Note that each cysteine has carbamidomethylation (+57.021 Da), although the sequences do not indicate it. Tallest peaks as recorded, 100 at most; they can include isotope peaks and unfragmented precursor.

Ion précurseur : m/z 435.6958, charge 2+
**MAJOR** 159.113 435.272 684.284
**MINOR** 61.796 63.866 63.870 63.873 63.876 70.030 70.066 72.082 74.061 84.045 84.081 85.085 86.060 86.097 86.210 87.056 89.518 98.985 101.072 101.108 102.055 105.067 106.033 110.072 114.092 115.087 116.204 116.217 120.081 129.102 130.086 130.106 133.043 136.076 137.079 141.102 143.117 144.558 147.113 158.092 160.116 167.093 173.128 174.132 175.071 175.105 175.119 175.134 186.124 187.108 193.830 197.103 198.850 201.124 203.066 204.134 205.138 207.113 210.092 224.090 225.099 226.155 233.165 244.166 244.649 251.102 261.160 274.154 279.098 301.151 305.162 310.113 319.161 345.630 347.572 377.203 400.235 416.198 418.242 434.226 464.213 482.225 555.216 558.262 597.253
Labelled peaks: 72.08 [imm. V], 84.08 [imm. K-NH3], 85.09 [imm. K-NH3 M+1], 101.11 [imm. K], 129.10 [y1-H2O], 130.09 [y1-NH3], 130.11 [y1-H2O M+1], 136.08 [imm. Y], 137.08 [imm. Y M+1], 147.11 [y1], 159.11 [a2], 160.12 [a2 M+1], 175.07 [int(SD-CO)], 186.12 [y2-H2O], 187.11 [b2], 203.07 [int(SD)], 204.13 [y2], 205.14 [y2 M+1], 251.10 [int(DY-CO)], 279.10 [int(DY)], 301.15 [y3-H2O], 319.16 [y3], 464.21 [y4-H2O], 482.23 [y4], 597.25 [y5], 684.28 [y6]
Rank 1: SVSDYDGK - 99%
Modified residues: none
Calculated monoisotopic mass: 869.3767 Da
Precursor error: +0.4 ppm
Cleavages seen: 6 of 7
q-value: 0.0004
Protein match: Protein disulfide-isomerase (P4hb, P09103)
Position in protein: 266-273
Taxon: Mus musculus
Order not fixed by the main ion series: S1-V2

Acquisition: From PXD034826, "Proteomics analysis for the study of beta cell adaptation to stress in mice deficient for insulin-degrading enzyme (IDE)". Species: Mus musculus. Proteins were subjected to digestion with trypsin. Instrument for these spectra: timsTOF. Fragment m/z values are singly charged equivalents where a charge could be assigned, and as recorded otherwise.